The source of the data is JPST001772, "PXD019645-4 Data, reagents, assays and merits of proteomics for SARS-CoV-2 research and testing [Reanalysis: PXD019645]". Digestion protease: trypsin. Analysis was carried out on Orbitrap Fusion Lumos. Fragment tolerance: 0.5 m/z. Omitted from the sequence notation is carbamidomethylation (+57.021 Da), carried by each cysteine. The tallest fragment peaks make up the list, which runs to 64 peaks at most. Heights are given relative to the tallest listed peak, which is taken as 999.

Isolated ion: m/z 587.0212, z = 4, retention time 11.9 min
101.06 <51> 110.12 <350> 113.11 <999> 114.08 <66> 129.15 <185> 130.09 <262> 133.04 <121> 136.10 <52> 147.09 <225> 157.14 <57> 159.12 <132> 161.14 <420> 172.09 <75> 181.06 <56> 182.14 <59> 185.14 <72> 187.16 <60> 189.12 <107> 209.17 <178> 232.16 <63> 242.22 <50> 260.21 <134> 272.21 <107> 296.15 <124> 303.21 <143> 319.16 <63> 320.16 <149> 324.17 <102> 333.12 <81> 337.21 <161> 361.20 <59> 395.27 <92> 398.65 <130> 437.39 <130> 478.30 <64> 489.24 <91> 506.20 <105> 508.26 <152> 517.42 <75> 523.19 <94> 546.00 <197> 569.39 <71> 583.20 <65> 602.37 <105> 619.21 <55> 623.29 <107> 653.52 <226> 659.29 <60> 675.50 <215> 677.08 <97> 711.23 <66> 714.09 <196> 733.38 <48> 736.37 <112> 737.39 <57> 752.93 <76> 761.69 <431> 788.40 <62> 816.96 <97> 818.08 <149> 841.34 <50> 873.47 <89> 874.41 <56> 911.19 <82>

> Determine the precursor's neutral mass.
In daltons, 2344.056, from (m/z − 1.00728) × 4.

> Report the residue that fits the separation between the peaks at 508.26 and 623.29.
Observed 115.03, residue mass 115.03, matched to aspartate (D).

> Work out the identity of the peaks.
147.09 y1; 260.21 y2; 361.20 y3; 181.06 y3++; 508.26 y4; 623.29 y5; 736.37 y6; 873.47 y7; 437.39 y7++; 517.42 y8++; 675.50 y11++; 761.69 y13++; 818.08 y14++; 911.19 y15++; 653.52 y16+++; 677.08 y17+++; 189.12 b2; 711.23 b6; 129.15 y1-H2O; 130.09 y1-NH3; 242.22 y2-H2O; 161.14 a2; 546.00 y9++ or y14+++; 110.12 imm(H); 159.12 imm(W); 737.39 y6 isotope; 874.41 y7 isotope

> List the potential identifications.
GMQAHWIGDCVGCHLDFTLK, 0.99

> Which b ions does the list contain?
b2 and b6.

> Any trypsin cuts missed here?
No site was missed.

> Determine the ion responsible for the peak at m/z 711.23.
That's b6 at m/z 711.23, in other words the first 6 residues (GMQAHW), charge 1+.